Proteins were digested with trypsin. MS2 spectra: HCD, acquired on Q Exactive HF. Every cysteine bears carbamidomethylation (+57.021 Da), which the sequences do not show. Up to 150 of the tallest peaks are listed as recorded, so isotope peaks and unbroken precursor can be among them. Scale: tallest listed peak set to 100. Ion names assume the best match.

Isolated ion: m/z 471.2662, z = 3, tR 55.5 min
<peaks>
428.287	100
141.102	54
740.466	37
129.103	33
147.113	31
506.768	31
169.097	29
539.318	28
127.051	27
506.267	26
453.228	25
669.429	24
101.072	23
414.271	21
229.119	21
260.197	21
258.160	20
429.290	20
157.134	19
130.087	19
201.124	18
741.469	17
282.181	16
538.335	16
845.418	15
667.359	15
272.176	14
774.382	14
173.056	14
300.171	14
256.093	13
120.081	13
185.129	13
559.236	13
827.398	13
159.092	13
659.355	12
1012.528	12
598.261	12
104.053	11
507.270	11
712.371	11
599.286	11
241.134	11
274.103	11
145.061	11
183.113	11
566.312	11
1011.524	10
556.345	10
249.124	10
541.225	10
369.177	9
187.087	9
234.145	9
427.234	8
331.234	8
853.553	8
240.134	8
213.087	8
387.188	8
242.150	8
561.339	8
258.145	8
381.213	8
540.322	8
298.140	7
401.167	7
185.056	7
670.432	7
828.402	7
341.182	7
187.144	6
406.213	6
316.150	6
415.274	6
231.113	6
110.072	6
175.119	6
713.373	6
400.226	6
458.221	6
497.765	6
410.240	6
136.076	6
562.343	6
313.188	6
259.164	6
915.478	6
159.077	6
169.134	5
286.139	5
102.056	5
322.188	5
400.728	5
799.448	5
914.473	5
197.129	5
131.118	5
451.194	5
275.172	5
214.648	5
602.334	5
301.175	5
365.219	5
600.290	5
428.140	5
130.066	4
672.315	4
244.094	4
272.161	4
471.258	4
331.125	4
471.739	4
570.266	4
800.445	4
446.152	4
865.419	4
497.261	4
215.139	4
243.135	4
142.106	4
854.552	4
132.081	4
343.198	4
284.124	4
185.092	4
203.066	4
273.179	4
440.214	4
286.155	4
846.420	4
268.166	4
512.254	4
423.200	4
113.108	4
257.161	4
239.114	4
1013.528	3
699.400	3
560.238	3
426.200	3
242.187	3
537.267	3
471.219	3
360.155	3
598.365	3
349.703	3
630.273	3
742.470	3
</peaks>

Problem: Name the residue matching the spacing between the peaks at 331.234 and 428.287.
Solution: Measured gap 97.053 versus residue mass 97.053: a match to proline (P).

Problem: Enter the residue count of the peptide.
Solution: 14 amino acid residues.

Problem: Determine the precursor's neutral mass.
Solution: Neutral mass: 1410.777 Da; formula: (m/z − 1.00728) × 3.

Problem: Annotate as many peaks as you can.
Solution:
147.113: y1
260.197: y2
331.234: y3
428.287: y4
214.648: y4^2
556.345: y5
669.429: y6
740.466: y7
853.553: y8
173.056: b2
286.139: b3
401.167: b4
559.236: b6
672.315: b7
129.103: y1-H2O
130.087: y1-NH3
242.187: y2-H2O
539.318: y5-NH3
541.225: b6-H2O
145.061: a2
258.145: a3
256.093: int DSA-H2O
272.161: int SAI
274.103: int DSA
282.181: int PAL
298.140: int LDS-H2O
313.188: int ALQ
316.150: int LDS
343.198: int SAIA
387.188: int LDSA
410.240: int ALQP
101.072: Q immonium
429.290: y4+i
540.322: y5-NH3+i
560.238: b6+i
670.432: y6+i
741.469: y7+i
742.470: y7+2i
854.552: y8+i

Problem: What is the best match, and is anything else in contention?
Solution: GDLDSAIALQPALK
Reliability: 99%
Other candidates: none in contention

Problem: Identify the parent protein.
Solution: Superoxide dismutase (LOC116292528, A0A6P8HSS1, Actinia tenebrosa), residues 78 to 91.